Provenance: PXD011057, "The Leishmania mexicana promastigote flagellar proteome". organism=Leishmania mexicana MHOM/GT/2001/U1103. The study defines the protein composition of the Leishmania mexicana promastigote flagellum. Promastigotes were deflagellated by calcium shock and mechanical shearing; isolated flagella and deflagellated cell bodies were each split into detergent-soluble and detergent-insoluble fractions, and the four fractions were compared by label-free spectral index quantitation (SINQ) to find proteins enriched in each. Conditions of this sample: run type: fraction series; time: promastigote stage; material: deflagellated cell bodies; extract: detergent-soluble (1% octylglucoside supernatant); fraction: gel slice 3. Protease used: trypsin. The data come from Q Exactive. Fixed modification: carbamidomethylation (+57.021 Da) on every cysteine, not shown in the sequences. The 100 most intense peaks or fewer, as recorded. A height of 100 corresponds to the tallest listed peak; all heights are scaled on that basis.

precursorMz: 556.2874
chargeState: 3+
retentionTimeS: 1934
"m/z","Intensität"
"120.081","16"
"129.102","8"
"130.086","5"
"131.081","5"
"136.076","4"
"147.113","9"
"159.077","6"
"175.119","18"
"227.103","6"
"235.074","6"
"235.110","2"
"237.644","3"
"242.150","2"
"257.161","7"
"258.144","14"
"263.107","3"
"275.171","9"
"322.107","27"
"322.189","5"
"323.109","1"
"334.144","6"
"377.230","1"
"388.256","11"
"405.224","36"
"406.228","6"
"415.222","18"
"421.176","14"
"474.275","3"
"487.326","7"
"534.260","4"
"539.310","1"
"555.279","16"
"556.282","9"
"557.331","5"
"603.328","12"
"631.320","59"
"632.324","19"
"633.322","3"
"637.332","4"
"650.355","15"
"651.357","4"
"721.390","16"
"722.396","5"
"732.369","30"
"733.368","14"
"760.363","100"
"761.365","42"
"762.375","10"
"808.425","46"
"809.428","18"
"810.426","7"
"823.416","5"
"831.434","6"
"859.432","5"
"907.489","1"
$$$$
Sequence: RFTPEEVSAM(diox)VLQK
Confidence: very likely
Mods: dioxidation on M10; Molecular formula: C72H119N19O24S; Calculated mass: 1665.8396 Da; Organism: Leishmania mexicana
Fragment assignments: 120.081 imm F | 129.102 y1-H2O | 130.086 y1-NH3 | 131.081 SA-CO internal | 147.113 y1 | 159.077 SA internal | 227.103 PE internal | 235.074 AM(diox) internal | 235.110 M(diox)V-CO internal | 242.150 LQ internal | 257.161 y2-H2O | 258.144 y2-NH3 | 263.107 M(diox)V internal | 275.171 y2 | 322.107 SAM(diox) internal | 323.109 SAM(diox) internal 13C | 334.144 AM(diox)V internal | 377.230 a3 | 388.256 y3 | 405.224 b3 | 406.228 b3 13C | 421.176 VSAM(diox) internal | 487.326 y4 | 603.328 a5 | 631.320 b5 | 632.324 b5 13C | 633.322 b5 13C2 | 650.355 y5 | 651.357 y5 13C | 721.390 y6 | 722.396 y6 13C | 732.369 a6 | 733.368 a6 13C | 760.363 b6 | 761.365 b6 13C | 762.375 b6 13C2 | 808.425 y7 | 809.428 y7 13C | 810.426 y7 13C2 | 831.434 a7 | 859.432 b7 | 907.489 y8